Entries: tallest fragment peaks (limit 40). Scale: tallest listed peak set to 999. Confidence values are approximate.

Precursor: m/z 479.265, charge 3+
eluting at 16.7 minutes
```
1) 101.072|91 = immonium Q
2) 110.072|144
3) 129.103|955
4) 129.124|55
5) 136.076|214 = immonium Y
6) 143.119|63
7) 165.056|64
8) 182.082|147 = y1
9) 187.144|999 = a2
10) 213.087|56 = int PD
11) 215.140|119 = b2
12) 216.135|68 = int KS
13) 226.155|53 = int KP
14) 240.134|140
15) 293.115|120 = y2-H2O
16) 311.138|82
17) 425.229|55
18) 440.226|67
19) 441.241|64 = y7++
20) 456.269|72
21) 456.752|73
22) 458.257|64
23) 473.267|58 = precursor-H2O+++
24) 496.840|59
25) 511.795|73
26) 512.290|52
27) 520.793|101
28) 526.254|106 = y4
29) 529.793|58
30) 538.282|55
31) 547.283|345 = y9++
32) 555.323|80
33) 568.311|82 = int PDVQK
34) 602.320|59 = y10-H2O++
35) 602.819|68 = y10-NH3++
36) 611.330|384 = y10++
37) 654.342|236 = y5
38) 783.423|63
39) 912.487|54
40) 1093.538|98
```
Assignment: TIKPDVQKSKEY (confident, 99%)
Chemical formula: C64H106N16O21; Matched intensity: 56%; Cleavages seen: 6 of 11; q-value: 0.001; From protein: Peroxiredoxin-1 (PRDX1, Q06830); Residues: 183-194

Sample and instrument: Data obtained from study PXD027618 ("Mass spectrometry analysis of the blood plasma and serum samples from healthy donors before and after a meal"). Taxonomy: Homo sapiens. The sample: material: blood serum; clinical group: healthy; extract: endogenous peptides (below 10 kDa ultrafiltrate, C18 desalted). Note that the peptides were measured with no protease digestion. The instrument was Q Exactive HF.